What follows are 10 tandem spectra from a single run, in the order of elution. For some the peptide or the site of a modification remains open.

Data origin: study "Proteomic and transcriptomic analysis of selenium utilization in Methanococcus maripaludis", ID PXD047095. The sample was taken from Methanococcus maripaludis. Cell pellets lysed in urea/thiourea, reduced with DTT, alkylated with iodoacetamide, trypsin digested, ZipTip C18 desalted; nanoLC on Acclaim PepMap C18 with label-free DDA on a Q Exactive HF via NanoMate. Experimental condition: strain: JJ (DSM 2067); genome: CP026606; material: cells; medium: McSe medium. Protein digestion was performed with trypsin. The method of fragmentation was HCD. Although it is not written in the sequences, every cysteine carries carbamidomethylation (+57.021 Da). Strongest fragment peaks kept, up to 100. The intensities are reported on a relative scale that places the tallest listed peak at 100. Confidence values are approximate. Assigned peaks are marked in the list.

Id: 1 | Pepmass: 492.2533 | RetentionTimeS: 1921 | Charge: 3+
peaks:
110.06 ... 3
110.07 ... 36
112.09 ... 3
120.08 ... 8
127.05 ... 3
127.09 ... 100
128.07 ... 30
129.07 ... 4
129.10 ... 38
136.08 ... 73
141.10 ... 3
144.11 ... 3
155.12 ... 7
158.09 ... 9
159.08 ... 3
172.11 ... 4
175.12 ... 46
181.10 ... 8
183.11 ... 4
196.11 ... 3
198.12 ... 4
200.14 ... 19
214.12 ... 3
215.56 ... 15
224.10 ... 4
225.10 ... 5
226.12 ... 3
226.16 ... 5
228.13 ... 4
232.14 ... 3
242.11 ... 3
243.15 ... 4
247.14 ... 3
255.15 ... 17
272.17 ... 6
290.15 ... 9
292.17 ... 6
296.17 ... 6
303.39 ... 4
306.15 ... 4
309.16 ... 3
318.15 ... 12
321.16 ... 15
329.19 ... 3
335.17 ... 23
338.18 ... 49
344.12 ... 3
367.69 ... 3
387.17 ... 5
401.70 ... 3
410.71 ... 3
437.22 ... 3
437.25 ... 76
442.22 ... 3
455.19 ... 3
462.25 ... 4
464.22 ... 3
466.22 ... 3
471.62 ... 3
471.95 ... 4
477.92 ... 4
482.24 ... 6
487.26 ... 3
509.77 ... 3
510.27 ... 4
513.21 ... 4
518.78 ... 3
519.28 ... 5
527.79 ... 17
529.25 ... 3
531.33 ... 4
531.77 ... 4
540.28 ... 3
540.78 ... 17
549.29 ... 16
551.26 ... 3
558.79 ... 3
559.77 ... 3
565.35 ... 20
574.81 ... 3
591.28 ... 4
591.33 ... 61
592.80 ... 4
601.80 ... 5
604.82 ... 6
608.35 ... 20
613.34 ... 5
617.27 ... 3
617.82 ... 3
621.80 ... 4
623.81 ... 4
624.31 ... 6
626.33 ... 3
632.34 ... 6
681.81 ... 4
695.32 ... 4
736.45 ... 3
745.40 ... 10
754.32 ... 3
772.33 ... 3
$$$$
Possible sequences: none found
Precursor neutral mass: 1473.738 Da

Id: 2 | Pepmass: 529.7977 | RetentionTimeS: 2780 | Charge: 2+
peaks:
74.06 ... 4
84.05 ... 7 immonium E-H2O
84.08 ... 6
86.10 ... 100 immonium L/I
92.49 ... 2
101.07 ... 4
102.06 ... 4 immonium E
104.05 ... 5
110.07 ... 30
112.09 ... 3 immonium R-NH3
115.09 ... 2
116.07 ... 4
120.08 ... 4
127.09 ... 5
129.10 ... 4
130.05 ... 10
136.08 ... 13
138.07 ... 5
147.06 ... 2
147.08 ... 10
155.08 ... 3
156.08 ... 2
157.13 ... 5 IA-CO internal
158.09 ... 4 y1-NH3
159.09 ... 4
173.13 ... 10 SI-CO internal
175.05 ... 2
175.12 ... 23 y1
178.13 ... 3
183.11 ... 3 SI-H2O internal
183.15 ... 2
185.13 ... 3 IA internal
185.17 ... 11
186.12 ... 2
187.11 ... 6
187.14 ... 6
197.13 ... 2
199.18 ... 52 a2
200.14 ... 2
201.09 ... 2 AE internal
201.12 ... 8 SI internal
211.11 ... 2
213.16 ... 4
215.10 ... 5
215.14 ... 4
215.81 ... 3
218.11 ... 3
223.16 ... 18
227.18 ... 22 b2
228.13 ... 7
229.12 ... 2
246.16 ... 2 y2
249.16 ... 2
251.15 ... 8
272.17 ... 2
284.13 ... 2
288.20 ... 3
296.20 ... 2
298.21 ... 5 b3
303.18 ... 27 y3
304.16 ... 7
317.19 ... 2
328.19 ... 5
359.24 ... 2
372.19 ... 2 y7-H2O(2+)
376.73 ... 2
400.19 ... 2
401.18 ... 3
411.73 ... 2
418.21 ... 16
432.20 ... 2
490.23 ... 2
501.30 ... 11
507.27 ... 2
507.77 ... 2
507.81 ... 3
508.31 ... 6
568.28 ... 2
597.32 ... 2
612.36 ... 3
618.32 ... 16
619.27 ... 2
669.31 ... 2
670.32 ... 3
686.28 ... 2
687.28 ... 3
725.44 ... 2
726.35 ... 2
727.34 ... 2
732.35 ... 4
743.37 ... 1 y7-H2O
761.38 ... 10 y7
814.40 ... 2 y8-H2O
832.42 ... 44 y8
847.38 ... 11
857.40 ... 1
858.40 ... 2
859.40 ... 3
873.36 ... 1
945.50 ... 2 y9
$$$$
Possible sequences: {"LIAESIEGAR": 0.80}
Precursor neutral mass: 1057.581 Da

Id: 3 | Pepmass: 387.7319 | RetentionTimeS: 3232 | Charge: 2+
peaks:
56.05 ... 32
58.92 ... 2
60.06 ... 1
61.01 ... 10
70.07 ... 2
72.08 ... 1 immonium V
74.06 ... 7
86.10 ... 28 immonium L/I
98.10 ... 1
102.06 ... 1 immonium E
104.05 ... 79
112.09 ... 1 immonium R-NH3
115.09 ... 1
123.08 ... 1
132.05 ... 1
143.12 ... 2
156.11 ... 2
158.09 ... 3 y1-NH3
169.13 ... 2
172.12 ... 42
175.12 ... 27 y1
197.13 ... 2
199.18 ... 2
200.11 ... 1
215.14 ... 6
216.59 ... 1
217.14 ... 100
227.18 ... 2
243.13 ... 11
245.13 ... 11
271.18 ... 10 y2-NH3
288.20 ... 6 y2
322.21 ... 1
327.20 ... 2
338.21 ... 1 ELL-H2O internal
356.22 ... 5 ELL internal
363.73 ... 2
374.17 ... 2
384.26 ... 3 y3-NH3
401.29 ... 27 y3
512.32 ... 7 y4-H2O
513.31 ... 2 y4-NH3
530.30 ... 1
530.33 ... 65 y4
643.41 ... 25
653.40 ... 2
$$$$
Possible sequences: {"SGVELLR isolated at M+1": 0.85}
Bond coverage: 4 of 6
Precursor neutral mass: 773.449 Da (M+1 peak)

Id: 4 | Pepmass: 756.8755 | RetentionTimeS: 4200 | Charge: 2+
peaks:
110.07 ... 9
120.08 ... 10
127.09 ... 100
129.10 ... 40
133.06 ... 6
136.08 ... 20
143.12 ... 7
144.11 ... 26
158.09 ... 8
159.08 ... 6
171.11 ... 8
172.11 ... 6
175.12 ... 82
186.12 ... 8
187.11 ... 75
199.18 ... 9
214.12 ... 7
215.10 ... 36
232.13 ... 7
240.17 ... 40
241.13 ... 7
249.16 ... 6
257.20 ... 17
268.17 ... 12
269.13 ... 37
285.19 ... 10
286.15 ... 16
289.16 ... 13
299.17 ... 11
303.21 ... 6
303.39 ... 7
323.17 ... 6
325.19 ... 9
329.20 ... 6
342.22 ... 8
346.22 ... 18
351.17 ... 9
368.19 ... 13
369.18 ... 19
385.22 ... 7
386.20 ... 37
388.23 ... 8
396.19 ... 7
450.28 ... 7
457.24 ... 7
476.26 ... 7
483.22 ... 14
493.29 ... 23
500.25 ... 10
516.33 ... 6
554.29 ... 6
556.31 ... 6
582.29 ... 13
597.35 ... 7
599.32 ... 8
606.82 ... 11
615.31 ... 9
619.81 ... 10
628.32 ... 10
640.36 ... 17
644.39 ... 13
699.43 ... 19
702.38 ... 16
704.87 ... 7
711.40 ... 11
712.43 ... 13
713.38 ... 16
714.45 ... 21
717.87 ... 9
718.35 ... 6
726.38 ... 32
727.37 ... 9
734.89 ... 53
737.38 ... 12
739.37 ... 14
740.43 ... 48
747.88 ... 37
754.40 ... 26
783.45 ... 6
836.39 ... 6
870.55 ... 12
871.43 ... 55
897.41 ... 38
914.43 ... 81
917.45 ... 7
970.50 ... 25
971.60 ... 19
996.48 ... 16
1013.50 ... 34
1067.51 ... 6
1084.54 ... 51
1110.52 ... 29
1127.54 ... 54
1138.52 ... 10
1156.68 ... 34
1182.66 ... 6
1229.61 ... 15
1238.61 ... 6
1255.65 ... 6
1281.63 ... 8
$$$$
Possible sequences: unknown
Precursor neutral mass: 1511.736 Da

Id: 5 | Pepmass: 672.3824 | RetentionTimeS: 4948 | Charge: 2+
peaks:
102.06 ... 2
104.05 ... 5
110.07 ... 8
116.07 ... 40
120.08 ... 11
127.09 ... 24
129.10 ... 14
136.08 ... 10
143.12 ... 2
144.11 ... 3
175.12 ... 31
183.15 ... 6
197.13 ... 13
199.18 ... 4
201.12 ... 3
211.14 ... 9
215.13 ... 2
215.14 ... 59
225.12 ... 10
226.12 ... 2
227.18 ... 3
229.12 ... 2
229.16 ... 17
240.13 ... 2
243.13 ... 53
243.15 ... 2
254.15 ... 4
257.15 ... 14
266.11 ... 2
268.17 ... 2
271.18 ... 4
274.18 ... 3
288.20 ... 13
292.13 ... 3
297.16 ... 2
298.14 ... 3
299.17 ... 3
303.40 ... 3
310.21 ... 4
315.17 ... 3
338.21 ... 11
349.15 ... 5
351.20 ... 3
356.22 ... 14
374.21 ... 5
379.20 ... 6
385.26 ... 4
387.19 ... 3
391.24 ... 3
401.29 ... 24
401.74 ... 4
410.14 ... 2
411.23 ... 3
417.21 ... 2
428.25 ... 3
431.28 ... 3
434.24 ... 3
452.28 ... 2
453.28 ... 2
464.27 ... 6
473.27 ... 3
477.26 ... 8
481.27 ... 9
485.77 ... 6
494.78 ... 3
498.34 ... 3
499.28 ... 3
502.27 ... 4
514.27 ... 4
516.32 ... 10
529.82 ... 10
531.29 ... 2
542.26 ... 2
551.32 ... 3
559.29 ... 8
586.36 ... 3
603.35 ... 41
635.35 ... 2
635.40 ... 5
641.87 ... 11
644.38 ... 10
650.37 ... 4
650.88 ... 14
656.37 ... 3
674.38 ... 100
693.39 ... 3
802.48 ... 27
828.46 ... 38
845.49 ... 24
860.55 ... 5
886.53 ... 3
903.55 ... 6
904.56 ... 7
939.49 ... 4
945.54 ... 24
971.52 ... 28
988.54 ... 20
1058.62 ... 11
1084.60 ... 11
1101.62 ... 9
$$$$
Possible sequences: unknown
Precursor neutral mass: 1342.750 Da

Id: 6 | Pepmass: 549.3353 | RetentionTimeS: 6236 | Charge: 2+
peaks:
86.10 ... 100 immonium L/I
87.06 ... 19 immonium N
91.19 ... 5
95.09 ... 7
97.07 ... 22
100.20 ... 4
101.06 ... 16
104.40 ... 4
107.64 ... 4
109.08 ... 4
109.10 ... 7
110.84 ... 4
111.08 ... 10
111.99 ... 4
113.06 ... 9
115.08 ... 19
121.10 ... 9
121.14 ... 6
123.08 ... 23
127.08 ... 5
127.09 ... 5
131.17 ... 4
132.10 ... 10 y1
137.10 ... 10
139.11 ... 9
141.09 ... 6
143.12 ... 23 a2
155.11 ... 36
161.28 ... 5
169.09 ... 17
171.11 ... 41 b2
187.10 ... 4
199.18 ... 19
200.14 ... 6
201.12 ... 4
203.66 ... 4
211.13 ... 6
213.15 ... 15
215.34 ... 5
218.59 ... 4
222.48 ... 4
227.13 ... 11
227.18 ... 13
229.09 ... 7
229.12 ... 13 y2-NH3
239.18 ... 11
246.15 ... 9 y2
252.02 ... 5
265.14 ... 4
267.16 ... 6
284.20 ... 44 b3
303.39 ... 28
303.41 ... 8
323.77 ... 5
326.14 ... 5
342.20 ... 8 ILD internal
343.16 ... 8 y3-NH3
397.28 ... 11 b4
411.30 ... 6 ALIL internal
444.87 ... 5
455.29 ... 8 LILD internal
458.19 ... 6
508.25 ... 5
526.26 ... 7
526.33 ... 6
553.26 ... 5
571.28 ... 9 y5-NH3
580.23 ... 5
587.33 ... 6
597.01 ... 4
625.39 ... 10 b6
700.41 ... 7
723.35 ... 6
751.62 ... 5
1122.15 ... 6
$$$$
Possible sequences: {"VALILDLNNI": 0.85}
Bond coverage: 6 of 9
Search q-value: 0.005
Precursor neutral mass: 1096.656 Da

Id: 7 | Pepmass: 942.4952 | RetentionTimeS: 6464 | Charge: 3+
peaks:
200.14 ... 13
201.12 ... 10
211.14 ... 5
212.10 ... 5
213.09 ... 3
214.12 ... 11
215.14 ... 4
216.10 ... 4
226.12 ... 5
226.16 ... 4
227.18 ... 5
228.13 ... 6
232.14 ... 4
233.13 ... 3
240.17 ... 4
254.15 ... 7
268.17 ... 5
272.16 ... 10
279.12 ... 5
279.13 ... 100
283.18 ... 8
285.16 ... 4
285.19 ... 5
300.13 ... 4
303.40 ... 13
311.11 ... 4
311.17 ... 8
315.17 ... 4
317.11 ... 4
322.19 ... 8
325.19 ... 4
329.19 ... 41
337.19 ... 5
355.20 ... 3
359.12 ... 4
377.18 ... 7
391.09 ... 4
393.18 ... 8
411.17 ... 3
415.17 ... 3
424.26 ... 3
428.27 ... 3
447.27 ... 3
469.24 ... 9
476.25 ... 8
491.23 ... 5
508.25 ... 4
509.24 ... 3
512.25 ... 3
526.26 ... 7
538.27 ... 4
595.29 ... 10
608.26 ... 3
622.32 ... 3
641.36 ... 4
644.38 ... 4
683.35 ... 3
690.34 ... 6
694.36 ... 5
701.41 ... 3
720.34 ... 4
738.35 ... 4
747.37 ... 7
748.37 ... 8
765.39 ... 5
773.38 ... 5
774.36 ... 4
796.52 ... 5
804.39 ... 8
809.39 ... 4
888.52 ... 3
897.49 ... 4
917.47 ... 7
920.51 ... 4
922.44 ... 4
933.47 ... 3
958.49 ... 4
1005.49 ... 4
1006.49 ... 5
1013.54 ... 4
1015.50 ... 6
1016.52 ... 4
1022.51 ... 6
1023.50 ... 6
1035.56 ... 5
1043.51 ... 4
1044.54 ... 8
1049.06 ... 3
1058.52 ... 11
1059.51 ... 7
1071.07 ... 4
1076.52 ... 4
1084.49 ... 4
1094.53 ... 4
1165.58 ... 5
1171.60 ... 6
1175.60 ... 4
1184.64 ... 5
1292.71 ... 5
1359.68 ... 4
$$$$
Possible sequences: no confident match
Precursor neutral mass: 2824.464 Da

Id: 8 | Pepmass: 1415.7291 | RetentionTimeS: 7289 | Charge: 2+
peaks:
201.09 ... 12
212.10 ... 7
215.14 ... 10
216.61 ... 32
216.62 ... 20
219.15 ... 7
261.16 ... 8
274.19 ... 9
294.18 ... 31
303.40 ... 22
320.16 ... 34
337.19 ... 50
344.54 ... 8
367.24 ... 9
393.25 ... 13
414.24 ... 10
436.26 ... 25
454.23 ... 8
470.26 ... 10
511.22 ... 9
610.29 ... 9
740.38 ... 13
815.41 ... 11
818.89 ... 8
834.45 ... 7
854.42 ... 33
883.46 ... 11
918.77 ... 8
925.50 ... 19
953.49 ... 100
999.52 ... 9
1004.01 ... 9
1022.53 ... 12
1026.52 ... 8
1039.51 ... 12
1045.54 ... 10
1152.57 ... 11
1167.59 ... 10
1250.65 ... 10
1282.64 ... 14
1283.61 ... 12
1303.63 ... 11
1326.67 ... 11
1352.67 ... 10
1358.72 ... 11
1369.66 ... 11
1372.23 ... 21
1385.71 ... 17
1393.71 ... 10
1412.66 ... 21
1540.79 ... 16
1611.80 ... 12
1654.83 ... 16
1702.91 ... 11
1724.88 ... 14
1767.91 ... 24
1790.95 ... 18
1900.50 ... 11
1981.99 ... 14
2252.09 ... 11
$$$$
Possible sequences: no confident match
Precursor neutral mass: 2829.444 Da

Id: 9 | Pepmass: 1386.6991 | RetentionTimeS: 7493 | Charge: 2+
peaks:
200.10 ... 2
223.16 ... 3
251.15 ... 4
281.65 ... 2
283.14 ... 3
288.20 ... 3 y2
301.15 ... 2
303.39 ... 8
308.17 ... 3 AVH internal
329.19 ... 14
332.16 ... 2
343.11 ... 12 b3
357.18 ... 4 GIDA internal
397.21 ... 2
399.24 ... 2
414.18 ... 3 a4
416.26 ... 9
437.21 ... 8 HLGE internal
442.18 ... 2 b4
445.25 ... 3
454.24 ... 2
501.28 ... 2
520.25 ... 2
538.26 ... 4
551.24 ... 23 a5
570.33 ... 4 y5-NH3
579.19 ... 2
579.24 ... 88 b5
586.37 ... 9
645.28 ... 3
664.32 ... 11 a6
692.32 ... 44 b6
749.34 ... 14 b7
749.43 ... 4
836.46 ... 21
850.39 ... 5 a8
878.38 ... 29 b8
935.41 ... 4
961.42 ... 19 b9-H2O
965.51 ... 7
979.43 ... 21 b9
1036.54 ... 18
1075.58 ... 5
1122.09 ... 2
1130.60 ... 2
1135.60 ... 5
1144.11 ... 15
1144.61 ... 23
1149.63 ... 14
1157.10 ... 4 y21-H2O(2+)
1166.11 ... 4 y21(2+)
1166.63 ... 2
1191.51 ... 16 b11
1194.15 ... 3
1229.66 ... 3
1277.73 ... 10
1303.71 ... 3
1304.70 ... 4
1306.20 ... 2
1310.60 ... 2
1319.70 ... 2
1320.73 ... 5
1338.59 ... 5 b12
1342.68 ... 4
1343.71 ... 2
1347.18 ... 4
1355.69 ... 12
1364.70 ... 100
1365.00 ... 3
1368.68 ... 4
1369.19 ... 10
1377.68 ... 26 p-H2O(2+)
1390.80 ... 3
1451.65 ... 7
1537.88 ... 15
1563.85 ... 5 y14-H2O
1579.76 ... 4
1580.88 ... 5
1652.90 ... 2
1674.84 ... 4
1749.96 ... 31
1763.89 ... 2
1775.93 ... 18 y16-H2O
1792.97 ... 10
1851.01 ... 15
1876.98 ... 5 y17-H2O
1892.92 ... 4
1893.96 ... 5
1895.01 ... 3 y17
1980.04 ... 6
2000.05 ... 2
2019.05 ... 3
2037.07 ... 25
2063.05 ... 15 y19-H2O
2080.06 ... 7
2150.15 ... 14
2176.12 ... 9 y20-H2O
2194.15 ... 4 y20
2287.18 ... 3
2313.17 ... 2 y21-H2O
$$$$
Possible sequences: {"[Gln->pyro-Glu]-QCAVHLGETPDFVKLAESYGIDALR": 0.65}
Precursor neutral mass: 2771.384 Da

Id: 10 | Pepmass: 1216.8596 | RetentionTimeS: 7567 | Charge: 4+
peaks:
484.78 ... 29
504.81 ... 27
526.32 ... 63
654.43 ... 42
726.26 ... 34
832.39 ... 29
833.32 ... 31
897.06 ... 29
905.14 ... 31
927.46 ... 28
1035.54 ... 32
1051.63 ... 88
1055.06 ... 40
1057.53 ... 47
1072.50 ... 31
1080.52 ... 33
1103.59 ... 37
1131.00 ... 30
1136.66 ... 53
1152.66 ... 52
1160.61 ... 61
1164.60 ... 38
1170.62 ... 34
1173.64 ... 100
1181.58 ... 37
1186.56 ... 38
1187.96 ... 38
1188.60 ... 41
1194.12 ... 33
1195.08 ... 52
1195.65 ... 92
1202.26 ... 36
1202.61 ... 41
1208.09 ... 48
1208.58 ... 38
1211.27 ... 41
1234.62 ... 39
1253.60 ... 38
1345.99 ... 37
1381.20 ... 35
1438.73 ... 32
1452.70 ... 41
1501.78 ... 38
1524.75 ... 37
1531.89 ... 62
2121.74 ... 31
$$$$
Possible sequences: no peptide assigned
Precursor neutral mass: 4863.409 Da